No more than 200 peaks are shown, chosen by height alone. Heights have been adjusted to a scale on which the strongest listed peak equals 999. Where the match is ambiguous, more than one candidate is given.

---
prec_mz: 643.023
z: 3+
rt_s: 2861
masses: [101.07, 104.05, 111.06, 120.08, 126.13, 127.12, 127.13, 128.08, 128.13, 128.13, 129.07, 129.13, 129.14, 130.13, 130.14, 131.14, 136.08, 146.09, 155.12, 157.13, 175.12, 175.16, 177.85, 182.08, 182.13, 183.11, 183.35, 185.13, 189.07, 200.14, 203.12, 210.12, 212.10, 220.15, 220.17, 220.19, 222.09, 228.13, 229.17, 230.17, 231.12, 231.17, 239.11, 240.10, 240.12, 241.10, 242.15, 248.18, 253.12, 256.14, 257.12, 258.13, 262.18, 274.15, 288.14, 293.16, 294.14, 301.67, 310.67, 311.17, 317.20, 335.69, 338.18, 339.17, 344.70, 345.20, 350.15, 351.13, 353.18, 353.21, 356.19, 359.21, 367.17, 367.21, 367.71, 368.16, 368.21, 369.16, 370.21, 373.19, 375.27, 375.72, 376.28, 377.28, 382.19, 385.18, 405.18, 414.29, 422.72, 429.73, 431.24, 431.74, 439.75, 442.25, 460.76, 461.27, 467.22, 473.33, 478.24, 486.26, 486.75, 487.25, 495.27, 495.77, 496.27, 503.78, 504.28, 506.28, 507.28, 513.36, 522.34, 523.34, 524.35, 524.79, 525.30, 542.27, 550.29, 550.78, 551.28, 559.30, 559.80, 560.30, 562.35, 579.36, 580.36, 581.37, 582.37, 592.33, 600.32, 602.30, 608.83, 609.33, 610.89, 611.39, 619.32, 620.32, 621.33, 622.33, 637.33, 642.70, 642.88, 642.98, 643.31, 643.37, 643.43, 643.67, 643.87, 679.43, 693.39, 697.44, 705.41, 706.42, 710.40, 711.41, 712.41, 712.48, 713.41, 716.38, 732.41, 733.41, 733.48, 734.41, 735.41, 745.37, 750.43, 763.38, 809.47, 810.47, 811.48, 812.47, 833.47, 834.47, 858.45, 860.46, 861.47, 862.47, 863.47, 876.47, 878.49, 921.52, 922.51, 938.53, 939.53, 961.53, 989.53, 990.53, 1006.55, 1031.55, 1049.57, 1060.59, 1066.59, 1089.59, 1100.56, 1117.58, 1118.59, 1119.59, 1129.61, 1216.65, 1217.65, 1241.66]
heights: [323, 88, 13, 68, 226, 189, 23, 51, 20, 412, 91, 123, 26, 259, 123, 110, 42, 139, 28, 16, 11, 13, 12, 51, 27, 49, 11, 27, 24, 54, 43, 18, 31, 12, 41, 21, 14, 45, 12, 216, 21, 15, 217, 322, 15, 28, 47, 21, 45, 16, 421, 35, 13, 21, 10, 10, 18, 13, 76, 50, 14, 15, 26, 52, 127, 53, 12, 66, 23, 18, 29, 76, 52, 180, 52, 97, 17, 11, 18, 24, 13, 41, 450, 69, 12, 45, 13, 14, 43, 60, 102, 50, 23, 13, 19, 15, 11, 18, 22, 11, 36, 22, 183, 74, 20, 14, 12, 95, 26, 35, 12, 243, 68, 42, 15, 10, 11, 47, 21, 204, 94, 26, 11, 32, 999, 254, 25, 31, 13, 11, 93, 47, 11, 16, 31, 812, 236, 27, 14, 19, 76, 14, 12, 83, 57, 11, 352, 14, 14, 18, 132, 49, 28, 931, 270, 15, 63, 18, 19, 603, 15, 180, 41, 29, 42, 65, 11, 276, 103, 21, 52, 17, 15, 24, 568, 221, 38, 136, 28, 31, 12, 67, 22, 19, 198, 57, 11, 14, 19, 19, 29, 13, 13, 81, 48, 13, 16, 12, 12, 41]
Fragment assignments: 376.28 (y1) | 523.34 (y2) | 262.18 (y2++) | 580.36 (y3) | 711.41 (y4) | 810.47 (y5) | 938.53 (y6) | 1066.59 (y7) | 359.21 (b1) | 506.28 (b2) | 620.32 (b3) | 733.41 (b4) | 861.47 (b5) | 989.53 (b6) | 1117.58 (b7) | 1216.65 (b8) | 562.35 (y3-H2O) | 693.39 (y4-H2O) | 1049.57 (y7-NH3) | 716.38 (b4-NH3) | 1100.56 (b7-NH3) | 592.33 (a3) | 705.41 (a4) | 833.47 (a5) | 961.53 (a6) | 1089.59 (a7) | 189.07 (internal-MG) | 200.14 (internal-NI-CO) | 203.12 (internal-VM-CO) | 228.13 (internal-NI) | 231.12 (internal-VM) | 242.15 (internal-IQ) | 257.12 (internal-QQ) | 288.14 (internal-VMG) | 370.21 (internal-IQQ) | 385.18 (internal-QQQ) | 101.07 (immonium Q) | 104.05 (immonium M) | 120.08 (immonium F) | 230.17 (intact tag) | 126.13 (tag reporter) | 127.12 (tag reporter) | 127.13 (tag reporter) | 128.13 (tag reporter) | 128.13 (tag reporter) | 129.13 (tag reporter) | 129.14 (tag reporter) | 130.13 (tag reporter) | 130.14 (tag reporter) | 131.14 (tag reporter) | 231.17 (intact tag M+1) | 258.13 (internal-QQ M+1) | 377.28 (y1 M+1) | 507.28 (b2 M+1) | 524.35 (y2 M+1) | 581.37 (y3 M+1) | 582.37 (y3 M+2) | 621.33 (b3 M+1) | 622.33 (b3 M+2) | 706.42 (a4 M+1) | 712.41 (y4 M+1) | 713.41 (y4 M+2) | 734.41 (b4 M+1) | 735.41 (b4 M+2) | 811.48 (y5 M+1) | 812.47 (y5 M+2) | 834.47 (a5 M+1) | 862.47 (b5 M+1) | 863.47 (b5 M+2) | 939.53 (y6 M+1) | 990.53 (b6 M+1) | 1118.59 (b7 M+1) | 1119.59 (b7 M+2) | 1217.65 (b8 M+1)
Top candidate: (tmt)-EFNIQQQVMGFK(tmt), 0.99
Theoretical neutral mass: 1926.0439 Da
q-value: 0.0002
Taxon: Oceanidesulfovibrio marinus
Order not fixed by the main ion series: none

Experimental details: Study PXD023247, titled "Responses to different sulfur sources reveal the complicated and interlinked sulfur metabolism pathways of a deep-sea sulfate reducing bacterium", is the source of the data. The biological source of the sample is Oceanidesulfovibrio marinus. Sample details: run type: fraction series; strain: CS1; material: cells. The peptides come from proteins digested with trypsin. Acquisition: HCD on Q Exactive Plus.